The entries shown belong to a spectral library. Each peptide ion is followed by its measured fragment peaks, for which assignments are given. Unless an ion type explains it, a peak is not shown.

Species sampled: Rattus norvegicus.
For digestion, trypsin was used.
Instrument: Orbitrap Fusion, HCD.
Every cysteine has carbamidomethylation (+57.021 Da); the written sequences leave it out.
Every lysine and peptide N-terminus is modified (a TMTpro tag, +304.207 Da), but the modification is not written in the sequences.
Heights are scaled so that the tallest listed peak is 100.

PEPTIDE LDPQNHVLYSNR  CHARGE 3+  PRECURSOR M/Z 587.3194
136.0756,10% [immonium Y]
158.0923,10% [y1-NH3]
175.1189,30% [y1]
209.1396,8% [HV-CO internal]
224.1141,4% [NH-CO internal]
226.1185,12% [PQ internal]
237.1345,6% [HV internal]
252.1088,8% [NH internal]
272.1353,6% [y2-NH3]
305.2141,12% [tag ion]
340.1609,5% [PQN internal]
351.1772,5% [NHV internal]
359.1668,6% [y3-NH3]
376.1933,11% [y3]
390.3035,6% [a1]
418.2981,19% [b1]
477.2199,4% [PQNH internal]
522.2289,4% [y4-NH3]
533.3250,100% [b2]
539.2570,19% [y4]
635.3120,4% [y5-NH3]
652.3408,54% [y5]
751.4092,32% [y6]
758.4355,7% [b4]
872.4797,13% [b5]
888.4675,10% [y7]
1002.5115,6% [y8]
Chance of being right: 99%

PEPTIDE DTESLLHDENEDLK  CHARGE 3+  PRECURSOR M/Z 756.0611
251.1502,14% [LH internal]
253.0930,58% [HD internal]
305.2143,27% [tag ion]
364.1249,14% [HDE-H2O internal]
366.1771,12% [LHD internal]
382.1359,9% [HDE internal]
420.2410,39% [b1]
451.3197,100% [y1]
521.2886,13% [b2]
564.4040,63% [y2]
608.3123,24% [b8^2]
650.3315,48% [b3]
679.4312,27% [y3]
709.3685,12% [a4]
719.3529,52% [b4-H2O]
737.3635,99% [b4]
790.4626,8% [y4-H2O]
808.4731,13% [y4]
822.4523,33% [a5]
832.4373,40% [b5-H2O]
850.4475,93% [b5]
851.8896,8% [b12^2]
922.5171,13% [y5]
935.5385,9% [a6]
963.5319,70% [b6]
1033.5463,7% [y6-H2O]
1051.5581,12% [y6]
1166.5850,13% [y7]
1303.6466,8% [y8]
Chance of being right: 99%